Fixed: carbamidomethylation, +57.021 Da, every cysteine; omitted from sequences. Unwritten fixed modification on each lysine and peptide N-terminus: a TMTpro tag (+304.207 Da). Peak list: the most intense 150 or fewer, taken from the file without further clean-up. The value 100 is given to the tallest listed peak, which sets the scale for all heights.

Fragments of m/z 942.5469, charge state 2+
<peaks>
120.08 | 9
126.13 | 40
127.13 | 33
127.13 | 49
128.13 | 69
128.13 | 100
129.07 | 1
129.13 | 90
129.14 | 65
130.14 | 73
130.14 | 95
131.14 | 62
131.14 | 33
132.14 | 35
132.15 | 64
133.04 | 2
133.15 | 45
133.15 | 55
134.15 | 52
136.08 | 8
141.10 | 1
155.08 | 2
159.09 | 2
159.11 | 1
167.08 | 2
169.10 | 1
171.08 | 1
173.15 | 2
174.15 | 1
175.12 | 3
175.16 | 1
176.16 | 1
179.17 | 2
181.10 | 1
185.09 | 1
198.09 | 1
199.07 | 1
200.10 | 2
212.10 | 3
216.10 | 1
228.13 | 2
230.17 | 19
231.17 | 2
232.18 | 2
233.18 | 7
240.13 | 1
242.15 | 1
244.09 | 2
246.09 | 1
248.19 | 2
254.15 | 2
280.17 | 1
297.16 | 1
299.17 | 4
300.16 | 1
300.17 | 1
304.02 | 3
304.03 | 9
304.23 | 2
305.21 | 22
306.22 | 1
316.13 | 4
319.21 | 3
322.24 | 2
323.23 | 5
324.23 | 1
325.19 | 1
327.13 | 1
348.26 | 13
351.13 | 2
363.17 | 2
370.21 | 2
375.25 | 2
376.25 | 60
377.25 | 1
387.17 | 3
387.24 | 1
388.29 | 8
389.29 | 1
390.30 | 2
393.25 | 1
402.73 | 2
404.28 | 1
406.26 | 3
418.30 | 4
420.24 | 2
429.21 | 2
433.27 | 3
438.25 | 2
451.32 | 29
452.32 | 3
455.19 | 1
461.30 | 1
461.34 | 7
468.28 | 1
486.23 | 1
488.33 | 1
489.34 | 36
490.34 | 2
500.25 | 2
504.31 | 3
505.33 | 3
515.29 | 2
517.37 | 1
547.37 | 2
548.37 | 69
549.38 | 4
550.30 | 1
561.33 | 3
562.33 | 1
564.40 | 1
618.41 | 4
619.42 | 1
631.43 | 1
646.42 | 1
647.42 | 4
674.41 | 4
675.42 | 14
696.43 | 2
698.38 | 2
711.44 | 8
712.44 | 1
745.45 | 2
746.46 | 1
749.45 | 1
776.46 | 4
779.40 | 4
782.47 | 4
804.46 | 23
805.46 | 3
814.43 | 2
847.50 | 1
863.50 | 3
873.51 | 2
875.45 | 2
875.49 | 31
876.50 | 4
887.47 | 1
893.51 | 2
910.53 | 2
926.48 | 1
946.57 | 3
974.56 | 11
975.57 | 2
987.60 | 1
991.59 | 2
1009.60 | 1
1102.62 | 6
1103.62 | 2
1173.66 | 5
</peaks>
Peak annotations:
- tag reporter, 126.13
- tag reporter, 127.13
- tag reporter, 127.13
- tag reporter, 128.13
- tag reporter, 128.13
- tag reporter, 129.13
- tag reporter, 129.14
- tag reporter, 130.14
- tag reporter, 130.14
- tag reporter, 131.14
- tag reporter, 131.14
- tag reporter, 132.14
- tag reporter, 132.15
- tag reporter, 133.15
- tag reporter, 133.15
- tag reporter, 134.15
- Y immonium, 136.08
- W immonium, 159.09
- internal QA, 200.10
- internal VQ, 228.13
- internal AVQ, 299.17
- internal EAV, 300.16
- internal IW, 300.17
- whole tag, 305.21
- whole tag M+1, 306.22
- internal WE, 316.13
- a1, 348.26
- internal QAY, 363.17
- internal AVQA, 370.21
- b1, 376.25
- b1 M+1, 377.25
- internal WEA, 387.17
- internal IWE, 429.21
- y1, 451.32
- y1 M+1, 452.32
- a2, 461.34
- internal WEAV, 486.23
- b2, 489.34
- b2 M+1, 490.34
- internal IWEA, 500.25
- y2, 548.37
- y2 M+1, 549.38
- a3, 647.42
- b3, 675.42
- y9 2+, 698.38
- y3, 711.44
- y3 M+1, 712.44
- a4, 776.46
- y4, 782.47
- b4, 804.46
- b4 M+1, 805.46
- a5, 847.50
- b5, 875.49
- b5 M+1, 876.50
- y5-NH3, 893.51
- y5, 910.53
- a6, 946.57
- b6, 974.56
- b6 M+1, 975.57
- y6, 1009.60
- b7, 1102.62
- b7 M+1, 1103.62
- b8, 1173.66
Possible identities:
1) AIWEAVQAYPK (prob. 0.99)
Monoisotopic mass: 1883.0802 Da; Precursor mass error: -0.5 ppm; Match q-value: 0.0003

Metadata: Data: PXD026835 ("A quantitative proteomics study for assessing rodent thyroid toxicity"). Sample source (organism): Rattus norvegicus. Male Wistar rats were fed the direct thyroid toxicant propylthiouracil or the indirect toxicant phenytoin at two doses for 2 or 4 weeks, or 4 weeks plus 2 weeks recovery, with vehicle-diet controls, to study thyroid toxicity by multi-omics. Liver and thyroid proteomes were measured in TMTpro 16-plex mixes, each combining treatment groups, controls and a pooled reference. The runs here are the two fractions of one liver TMT mix. Digestion: trypsin. MS/MS on Q Exactive HF, fragmentation by HCD.